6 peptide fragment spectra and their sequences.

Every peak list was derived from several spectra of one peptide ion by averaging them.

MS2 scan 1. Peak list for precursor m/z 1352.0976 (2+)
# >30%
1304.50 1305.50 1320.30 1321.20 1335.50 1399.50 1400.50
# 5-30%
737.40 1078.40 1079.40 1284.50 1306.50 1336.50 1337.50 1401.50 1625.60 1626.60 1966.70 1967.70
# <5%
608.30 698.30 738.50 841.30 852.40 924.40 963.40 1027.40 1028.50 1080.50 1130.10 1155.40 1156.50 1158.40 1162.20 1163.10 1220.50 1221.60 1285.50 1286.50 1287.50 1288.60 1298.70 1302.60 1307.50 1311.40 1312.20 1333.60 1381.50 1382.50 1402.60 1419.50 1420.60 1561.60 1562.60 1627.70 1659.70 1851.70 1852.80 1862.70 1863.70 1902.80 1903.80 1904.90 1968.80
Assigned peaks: 608.30: y5 | 737.40: y6 | 738.50: y6 isotope | 841.30: b7 | 852.40: y7 | 1027.40: b8 | 1028.50: b8 isotope | 1078.40: y9 | 1079.40: y9 isotope | 1155.40: b9 | 1156.50: b9 isotope | 1284.50: b10 | 1285.50: b10 isotope | 1286.50: y11-H2O | 1304.50: y11 | 1305.50: y11 isotope | 1381.50: b11-H2O | 1399.50: b11 | 1400.50: b11 isotope | 1419.50: y12 | 1420.60: y12 isotope | 1625.60: b13 | 1626.60: b13 isotope | 1851.70: b15 | 1852.80: b15 isotope | 1966.70: b16 | 1967.70: b16 isotope
Assignment: Q[-17.0265]REPTM[+15.9949]VWQEDPEPEDENLYAK, good, 90%

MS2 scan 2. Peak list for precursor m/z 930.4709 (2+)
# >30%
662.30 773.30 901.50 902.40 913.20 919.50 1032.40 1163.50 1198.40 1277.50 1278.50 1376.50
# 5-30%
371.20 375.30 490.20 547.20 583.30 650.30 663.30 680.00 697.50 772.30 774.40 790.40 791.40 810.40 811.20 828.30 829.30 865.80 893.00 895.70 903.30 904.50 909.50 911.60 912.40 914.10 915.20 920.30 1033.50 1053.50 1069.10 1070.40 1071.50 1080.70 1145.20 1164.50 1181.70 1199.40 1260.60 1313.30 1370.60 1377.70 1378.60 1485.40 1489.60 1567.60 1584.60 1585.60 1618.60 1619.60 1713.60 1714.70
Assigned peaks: 547.20: y5 | 662.30: y6 | 663.30: y6 isotope | 772.30: y7-H2O | 773.30: y7-NH3 | 774.40: y7-NH3 isotope | 790.40: y7 | 791.40: y7 isotope | 810.40: b7-H2O | 811.20: b7-NH3 | 828.30: b7 | 829.30: b7 isotope | 919.50: y8 | 1032.40: y9 | 1033.50: y9 isotope | 1053.50: b9-NH3 | 1070.40: b9 | 1071.50: b9 isotope | 1198.40: b10 | 1199.40: b10 isotope | 1713.60: b15 | 1714.70: b15 isotope
Assignment: SEILQEKLEQDTNQGK, good, 90%

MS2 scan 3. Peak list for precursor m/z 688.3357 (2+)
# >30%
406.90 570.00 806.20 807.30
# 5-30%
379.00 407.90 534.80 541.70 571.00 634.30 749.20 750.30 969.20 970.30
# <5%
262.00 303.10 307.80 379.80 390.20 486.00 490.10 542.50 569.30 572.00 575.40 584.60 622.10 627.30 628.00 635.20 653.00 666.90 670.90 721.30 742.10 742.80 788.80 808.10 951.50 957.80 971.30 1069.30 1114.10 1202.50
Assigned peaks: 262.00: y2 | 379.00: a4 | 406.90: b4 | 407.90: b4 isotope | 534.80: y9++ | 570.00: b5 | 571.00: b5 isotope | 584.60: y10++ | 627.30: b6 | 634.30: y5 | 635.20: y5 isotope | 742.10: b7 | 749.20: y6 | 806.20: y7 | 807.30: y7 isotope | 969.20: y8 | 970.30: y8 isotope | 1114.10: b10
Assignment: Q[-17.0265]PVVYGDPFQSR, firm, 99%

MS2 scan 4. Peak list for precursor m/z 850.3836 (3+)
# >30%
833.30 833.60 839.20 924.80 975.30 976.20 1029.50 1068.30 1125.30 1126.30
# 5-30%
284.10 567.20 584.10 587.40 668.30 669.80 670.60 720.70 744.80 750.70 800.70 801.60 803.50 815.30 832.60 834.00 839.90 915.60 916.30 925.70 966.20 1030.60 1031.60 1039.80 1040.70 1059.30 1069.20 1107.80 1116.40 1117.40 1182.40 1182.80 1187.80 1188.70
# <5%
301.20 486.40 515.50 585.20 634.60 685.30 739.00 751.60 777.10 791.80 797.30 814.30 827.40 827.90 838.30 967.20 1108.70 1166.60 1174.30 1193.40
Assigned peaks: 284.10: b2-NH3 | 301.20: b2 | 486.40: y4 | 584.10: y10++ or b5-NH3 | 587.40: y5 | 634.60: y11++ | 669.80: y12++ | 685.30: b6-NH3 | 720.70: y13++ | 800.70: y14++ or b14-H2O++ | 803.50: y7 | 924.80: y16++ | 975.30: y17++ | 1029.50: y9 | 1030.60: y9 isotope | 1039.80: y18++ | 1068.30: y19++ | 1116.40: y20-H2O++ or y20-NH3++ | 1125.30: y20++ | 1166.60: y10 | 1187.80: b21++ | 1193.40: b10-H2O
Assignment: WNNGETFTC[+57.0215]TATHPESETPLTR, firm, 99%

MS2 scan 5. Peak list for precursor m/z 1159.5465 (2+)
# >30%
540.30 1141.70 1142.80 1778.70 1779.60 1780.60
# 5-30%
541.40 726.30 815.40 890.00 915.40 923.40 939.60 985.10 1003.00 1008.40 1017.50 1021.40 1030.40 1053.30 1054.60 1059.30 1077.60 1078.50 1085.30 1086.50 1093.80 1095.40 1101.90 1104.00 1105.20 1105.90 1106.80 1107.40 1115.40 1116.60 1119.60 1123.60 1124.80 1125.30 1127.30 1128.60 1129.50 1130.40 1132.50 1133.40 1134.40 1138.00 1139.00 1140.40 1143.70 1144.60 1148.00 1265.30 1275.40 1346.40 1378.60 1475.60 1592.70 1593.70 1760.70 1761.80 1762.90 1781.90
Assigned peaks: 540.30: b5 | 541.40: b5 isotope | 726.30: y6 | 890.00: y15++ | 1077.60: b19-H2O++ or a10 | 1086.50: b19++ | 1592.70: b14 | 1593.70: b14 isotope | 1760.70: y15-H2O | 1778.70: y15 | 1779.60: y15 isotope
Assignment: TTTHVPPELEQIMDSDTFEK, good, 90%

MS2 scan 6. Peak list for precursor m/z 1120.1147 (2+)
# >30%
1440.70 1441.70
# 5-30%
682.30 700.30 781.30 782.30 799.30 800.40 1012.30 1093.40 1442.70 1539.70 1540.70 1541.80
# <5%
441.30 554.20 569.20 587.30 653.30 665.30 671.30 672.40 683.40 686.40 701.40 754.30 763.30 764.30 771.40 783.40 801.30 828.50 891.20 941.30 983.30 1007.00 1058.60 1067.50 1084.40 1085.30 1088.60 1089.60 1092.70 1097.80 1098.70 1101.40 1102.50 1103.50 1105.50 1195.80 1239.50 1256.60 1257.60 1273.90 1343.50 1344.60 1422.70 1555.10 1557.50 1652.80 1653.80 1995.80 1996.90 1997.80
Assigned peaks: 682.30: b6-H2O | 700.30: b6 | 701.40: b6 isotope | 781.30: b7-H2O | 799.30: b7 | 800.40: b7 isotope | 1012.30: y19++ | 1067.50: y20-H2O++ | 1256.60: y12 | 1257.60: y12 isotope | 1343.50: y13 | 1344.60: y13 isotope | 1440.70: y14 | 1441.70: y14 isotope | 1539.70: y15 | 1540.70: y15 isotope | 1652.80: y16 | 1653.80: y16 isotope | 1995.80: b19 | 1996.90: b19 isotope
Assignment: SELEQIVPSPAFILAAESLPK, firm, 99%

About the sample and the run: The biological source of the sample is Rattus norvegicus. Acquired with CID fragmentation. The fragment scans are low resolution (about ±0.5 m/z).